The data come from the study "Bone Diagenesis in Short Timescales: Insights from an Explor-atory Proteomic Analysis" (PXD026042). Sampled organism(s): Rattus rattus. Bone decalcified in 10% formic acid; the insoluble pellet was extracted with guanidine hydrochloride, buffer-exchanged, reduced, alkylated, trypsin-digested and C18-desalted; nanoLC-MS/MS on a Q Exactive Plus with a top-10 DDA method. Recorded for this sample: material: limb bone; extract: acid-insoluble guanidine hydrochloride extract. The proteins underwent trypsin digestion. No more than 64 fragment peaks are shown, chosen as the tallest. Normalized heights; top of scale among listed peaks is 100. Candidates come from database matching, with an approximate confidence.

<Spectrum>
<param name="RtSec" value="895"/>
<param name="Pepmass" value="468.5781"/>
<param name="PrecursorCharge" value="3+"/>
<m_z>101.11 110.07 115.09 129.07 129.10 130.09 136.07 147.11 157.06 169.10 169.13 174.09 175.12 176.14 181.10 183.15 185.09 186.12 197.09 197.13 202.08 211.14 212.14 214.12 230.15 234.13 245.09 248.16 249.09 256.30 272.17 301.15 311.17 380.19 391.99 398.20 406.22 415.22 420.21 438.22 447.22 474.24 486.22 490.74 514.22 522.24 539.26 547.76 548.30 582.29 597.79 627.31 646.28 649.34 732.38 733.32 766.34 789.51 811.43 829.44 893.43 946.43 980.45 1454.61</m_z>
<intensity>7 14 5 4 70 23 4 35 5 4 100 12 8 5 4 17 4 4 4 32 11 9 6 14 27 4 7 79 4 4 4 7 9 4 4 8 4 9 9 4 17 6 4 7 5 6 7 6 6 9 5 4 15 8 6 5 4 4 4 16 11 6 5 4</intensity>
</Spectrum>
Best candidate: LPVNSPM[Oxidation]TKGDTK
Match probability: 85%
Could also be: LPVNSP[Oxidation]MTKGDTK - 10%
Localization is not certain.
PTMs: oxidation on M7
Calculated monoisotopic mass: 1402.7126 Da
Precursor mass error: -0.1 ppm
Bond coverage: 9 of 12
Termini: one end was not made by the enzyme
Marked peaks, taking the likeliest candidate:
y1: 147.11
y2: 248.16
y4: 420.21
y5: 548.30
y6: 649.34
y8: 893.43
y8^2: 447.22
y9^2: 490.74
y10^2: 547.76
b2: 211.14
y1-H2O: 129.10
y1-NH3: 130.09
y2-H2O: 230.15
y7-CH4SO: 732.38
y8-CH4SO: 829.44
y8-CH4SO^2: 415.22
y8-H2O^2: 438.22
a2: 183.15
internal VNS: 301.15
internal PVN: 311.17
internal PVNS: 398.20
internal PM[Oxidation]TK: 474.24
internal PM[Oxidation]TKGD: 646.28
imm. K: 101.11